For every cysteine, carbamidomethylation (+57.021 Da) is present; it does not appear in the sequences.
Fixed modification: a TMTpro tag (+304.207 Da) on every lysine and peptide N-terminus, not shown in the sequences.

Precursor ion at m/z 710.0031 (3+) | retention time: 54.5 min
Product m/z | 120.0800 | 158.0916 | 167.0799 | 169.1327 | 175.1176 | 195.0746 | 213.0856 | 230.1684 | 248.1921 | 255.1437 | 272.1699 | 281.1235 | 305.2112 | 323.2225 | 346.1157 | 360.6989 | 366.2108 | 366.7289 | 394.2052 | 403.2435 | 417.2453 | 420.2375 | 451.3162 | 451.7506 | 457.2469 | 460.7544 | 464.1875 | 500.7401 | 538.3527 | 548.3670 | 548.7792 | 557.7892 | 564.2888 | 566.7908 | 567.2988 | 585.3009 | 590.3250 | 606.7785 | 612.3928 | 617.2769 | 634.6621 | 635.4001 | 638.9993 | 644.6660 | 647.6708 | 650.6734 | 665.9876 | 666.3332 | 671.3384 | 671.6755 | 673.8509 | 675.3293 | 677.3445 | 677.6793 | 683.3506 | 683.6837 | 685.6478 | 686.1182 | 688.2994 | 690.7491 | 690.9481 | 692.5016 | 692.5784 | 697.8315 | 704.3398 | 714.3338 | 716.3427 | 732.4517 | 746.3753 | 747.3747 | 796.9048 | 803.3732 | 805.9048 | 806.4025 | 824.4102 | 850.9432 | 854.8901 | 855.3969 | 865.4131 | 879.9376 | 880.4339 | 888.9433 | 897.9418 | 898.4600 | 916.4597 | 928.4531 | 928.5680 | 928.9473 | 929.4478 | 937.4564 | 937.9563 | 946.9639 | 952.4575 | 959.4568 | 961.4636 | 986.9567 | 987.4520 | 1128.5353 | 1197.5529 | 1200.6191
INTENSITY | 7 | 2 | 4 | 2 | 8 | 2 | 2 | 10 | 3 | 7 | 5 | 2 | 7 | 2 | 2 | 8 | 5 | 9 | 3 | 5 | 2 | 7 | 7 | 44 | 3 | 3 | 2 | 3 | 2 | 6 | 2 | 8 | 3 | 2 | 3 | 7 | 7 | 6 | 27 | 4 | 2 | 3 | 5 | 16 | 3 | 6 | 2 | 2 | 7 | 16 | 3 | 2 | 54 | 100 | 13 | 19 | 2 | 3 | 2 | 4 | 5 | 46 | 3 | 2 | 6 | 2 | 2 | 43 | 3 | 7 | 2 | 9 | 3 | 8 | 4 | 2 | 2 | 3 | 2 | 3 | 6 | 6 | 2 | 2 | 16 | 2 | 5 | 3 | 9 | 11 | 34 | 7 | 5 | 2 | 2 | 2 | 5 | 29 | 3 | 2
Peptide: DSGRLS(ph)PDLSVCGQPR, probability 99%
Formula: C78[13C]7H144N25[15N]2O32PS; Calculated mass: 2127.0105 Da; Precursor mass error: -10.8 ppm; Matched intensity: 44%; Bond coverage: 12 of 15; From protein: Serine/threonine-protein kinase haspin (HASPIN, Q8TF76); Position in protein: 142-157; Residues the ladder does not order: S2-G3, P7-D8, G13-Q14
Peak identities:
m/z 677.6793: parent-98^3+i
m/z 677.3445: parent-98^3
m/z 451.7506: b6-98^2
m/z 1128.5353: y10
m/z 916.4597: y8
m/z 803.3732: y7
m/z 175.1176: y1
m/z 557.7892: b8-98^2
m/z 360.6989: b4^2
m/z 305.2112: intact tag
m/z 255.1437: y2-17
m/z 420.2375: b1
m/z 606.7785: b8^2
m/z 880.4339: b14-98^2+i
m/z 272.1699: y2
m/z 617.2769: y5
m/z 805.9048: y15-98^2
m/z 879.9376: b14-98^2
m/z 457.2469: y4
m/z 928.9473: b15-98^2+i
m/z 855.3969: y15^2+i
m/z 564.2888: b3
m/z 1197.5529: y11-98
m/z 500.7401: b6^2
m/z 158.0916: y1-17
m/z 854.8901: y15^2
m/z 417.2453: b5^2
m/z 716.3427: y6
m/z 697.8315: b10-18^2
m/z 898.4600: y8-18
m/z 928.4531: b15-98^2
m/z 346.1157: CGQ internal

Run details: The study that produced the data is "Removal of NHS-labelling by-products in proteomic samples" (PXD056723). Species in the dataset: Homo sapiens and Bos taurus. Sample details: strain: Expi293; material: cell line tryptic peptides; treatment: pooled quench conditions; extract: phosphopeptide enriched (Zr IMAC); pooled channels: Tris, hydroxylamine, methylamine quench. Digested with trypsin. Instrument: Orbitrap Ascend; fragmentation: HCD.